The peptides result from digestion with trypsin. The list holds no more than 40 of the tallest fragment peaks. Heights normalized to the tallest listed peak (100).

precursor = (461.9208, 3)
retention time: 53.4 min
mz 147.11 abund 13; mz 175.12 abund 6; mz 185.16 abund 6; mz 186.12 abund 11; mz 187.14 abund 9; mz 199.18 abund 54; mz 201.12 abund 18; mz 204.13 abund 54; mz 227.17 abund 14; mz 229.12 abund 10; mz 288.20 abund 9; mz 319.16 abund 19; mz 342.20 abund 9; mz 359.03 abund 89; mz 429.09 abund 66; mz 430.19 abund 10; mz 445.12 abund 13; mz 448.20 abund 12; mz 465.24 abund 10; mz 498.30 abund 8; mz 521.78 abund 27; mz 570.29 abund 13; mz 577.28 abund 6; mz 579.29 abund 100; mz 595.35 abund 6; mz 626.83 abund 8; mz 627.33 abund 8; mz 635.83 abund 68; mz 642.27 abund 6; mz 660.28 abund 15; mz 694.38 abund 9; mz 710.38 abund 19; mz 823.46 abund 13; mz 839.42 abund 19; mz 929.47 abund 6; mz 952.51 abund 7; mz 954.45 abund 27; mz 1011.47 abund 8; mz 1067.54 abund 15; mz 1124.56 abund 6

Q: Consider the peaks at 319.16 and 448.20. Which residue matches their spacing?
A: Gap of 129.04 observed, consistent with residue mass 129.04 for glutamate (E).

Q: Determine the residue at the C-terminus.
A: K, lysine.

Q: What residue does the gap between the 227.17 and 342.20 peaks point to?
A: Delta = 115.03; match: aspartate (D) (residue mass 115.03).

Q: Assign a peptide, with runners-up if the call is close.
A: ILDLLRPDEN[+0.9840]GK
Certainty: 0.99
Alternative assignments: -

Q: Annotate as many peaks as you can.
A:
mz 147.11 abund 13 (y1); mz 175.12 abund 6 (unknown); mz 185.16 abund 6 (unknown); mz 186.12 abund 11 (y2-H2O); mz 187.14 abund 9 (unknown); mz 199.18 abund 54 (a2); mz 201.12 abund 18 (internal-LD-CO); mz 204.13 abund 54 (y2); mz 227.17 abund 14 (b2); mz 229.12 abund 10 (internal-LD); mz 288.20 abund 9 (unknown); mz 319.16 abund 19 (y3); mz 342.20 abund 9 (b3); mz 359.03 abund 89 (unknown); mz 429.09 abund 66 (unknown); mz 430.19 abund 10 (y4-H2O); mz 445.12 abund 13 (unknown); mz 448.20 abund 12 (y4); mz 465.24 abund 10 (y8++); mz 498.30 abund 8 (internal-DLLR); mz 521.78 abund 27 (y9++); mz 570.29 abund 13 (y10-H2O++); mz 577.28 abund 6 (unknown); mz 579.29 abund 100 (y10++); mz 595.35 abund 6 (unknown); mz 626.83 abund 8 (y11-H2O++); mz 627.33 abund 8 (y11-H2O++ isotope); mz 635.83 abund 68 (y11++); mz 642.27 abund 6 (y6-H2O); mz 660.28 abund 15 (y6); mz 694.38 abund 9 (unknown); mz 710.38 abund 19 (unknown); mz 823.46 abund 13 (unknown); mz 839.42 abund 19 (unknown); mz 929.47 abund 6 (y8); mz 952.51 abund 7 (unknown); mz 954.45 abund 27 (unknown); mz 1011.47 abund 8 (unknown); mz 1067.54 abund 15 (unknown); mz 1124.56 abund 6 (unknown)